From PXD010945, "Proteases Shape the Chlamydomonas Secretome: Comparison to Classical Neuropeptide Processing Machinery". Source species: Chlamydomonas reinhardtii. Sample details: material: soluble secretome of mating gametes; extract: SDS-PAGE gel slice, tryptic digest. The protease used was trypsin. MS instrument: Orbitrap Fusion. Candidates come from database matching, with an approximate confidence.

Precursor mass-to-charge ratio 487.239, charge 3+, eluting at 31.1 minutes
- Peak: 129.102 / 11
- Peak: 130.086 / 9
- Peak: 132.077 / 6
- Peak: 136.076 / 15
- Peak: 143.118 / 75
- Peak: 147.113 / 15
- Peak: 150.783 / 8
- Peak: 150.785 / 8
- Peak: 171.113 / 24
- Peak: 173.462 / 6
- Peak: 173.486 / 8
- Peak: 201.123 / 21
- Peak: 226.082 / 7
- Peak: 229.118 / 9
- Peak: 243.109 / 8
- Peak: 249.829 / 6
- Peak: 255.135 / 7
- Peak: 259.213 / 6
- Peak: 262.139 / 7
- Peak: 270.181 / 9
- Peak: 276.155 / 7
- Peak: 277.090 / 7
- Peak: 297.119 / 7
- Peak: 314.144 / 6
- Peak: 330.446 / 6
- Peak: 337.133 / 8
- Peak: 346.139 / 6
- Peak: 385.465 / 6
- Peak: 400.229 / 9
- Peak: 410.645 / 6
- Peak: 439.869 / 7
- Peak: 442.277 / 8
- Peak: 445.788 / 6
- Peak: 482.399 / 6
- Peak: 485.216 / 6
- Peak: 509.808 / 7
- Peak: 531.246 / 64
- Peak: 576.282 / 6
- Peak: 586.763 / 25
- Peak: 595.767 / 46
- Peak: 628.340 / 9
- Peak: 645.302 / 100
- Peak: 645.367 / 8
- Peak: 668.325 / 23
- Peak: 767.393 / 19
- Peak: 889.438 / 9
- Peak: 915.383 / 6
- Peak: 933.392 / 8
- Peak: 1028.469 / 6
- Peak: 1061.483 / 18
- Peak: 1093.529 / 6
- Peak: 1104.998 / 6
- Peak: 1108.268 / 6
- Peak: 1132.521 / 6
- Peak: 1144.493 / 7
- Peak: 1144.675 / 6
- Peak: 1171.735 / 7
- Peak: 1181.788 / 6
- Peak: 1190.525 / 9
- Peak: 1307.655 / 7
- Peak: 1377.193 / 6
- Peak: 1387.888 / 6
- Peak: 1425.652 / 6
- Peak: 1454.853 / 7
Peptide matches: {"AVVEGDEDRINDK": 0.99}
Modified residues: none; Elemental formula: C59H98N18O25; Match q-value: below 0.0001; Residues whose order the peaks leave open: A1-V2, G5-D6, E7-D8, R9-N11
Annotation:
- Peak: 129.102 / 11 "y1-H2O"
- Peak: 130.086 / 9 "y1-NH3"
- Peak: 132.077 / 6 "unknown"
- Peak: 136.076 / 15 "unknown"
- Peak: 143.118 / 75 "a2"
- Peak: 147.113 / 15 "y1"
- Peak: 150.783 / 8 "unknown"
- Peak: 150.785 / 8 "unknown"
- Peak: 171.113 / 24 "b2"
- Peak: 173.462 / 6 "unknown"
- Peak: 173.486 / 8 "unknown"
- Peak: 201.123 / 21 "int VE-CO"
- Peak: 226.082 / 7 "unknown"
- Peak: 229.118 / 9 "int VE"
- Peak: 243.109 / 8 "unknown"
- Peak: 249.829 / 6 "unknown"
- Peak: 255.135 / 7 "unknown"
- Peak: 259.213 / 6 "unknown"
- Peak: 262.139 / 7 "y2"
- Peak: 270.181 / 9 "b3"
- Peak: 276.155 / 7 "unknown"
- Peak: 277.090 / 7 "unknown"
- Peak: 297.119 / 7 "unknown"
- Peak: 314.144 / 6 "unknown"
- Peak: 330.446 / 6 "unknown"
- Peak: 337.133 / 8 "unknown"
- Peak: 346.139 / 6 "unknown"
- Peak: 385.465 / 6 "unknown"
- Peak: 400.229 / 9 "unknown"
- Peak: 410.645 / 6 "unknown"
- Peak: 439.869 / 7 "unknown"
- Peak: 442.277 / 8 "unknown"
- Peak: 445.788 / 6 "unknown"
- Peak: 482.399 / 6 "unknown"
- Peak: 485.216 / 6 "unknown"
- Peak: 509.808 / 7 "unknown"
- Peak: 531.246 / 64 "y9²⁺"
- Peak: 576.282 / 6 "unknown"
- Peak: 586.763 / 25 "y10-H2O²⁺"
- Peak: 595.767 / 46 "y10²⁺"
- Peak: 628.340 / 9 "y5-NH3"
- Peak: 645.302 / 100 "y11²⁺"
- Peak: 645.367 / 8 "y5"
- Peak: 668.325 / 23 "unknown"
- Peak: 767.393 / 19 "unknown"
- Peak: 889.438 / 9 "y7"
- Peak: 915.383 / 6 "unknown"
- Peak: 933.392 / 8 "unknown"
- Peak: 1028.469 / 6 "unknown"
- Peak: 1061.483 / 18 "y9"
- Peak: 1093.529 / 6 "unknown"
- Peak: 1104.998 / 6 "unknown"
- Peak: 1108.268 / 6 "unknown"
- Peak: 1132.521 / 6 "unknown"
- Peak: 1144.493 / 7 "unknown"
- Peak: 1144.675 / 6 "unknown"
- Peak: 1171.735 / 7 "unknown"
- Peak: 1181.788 / 6 "unknown"
- Peak: 1190.525 / 9 "y10"
- Peak: 1307.655 / 7 "unknown"
- Peak: 1377.193 / 6 "unknown"
- Peak: 1387.888 / 6 "unknown"
- Peak: 1425.652 / 6 "unknown"
- Peak: 1454.853 / 7 "unknown"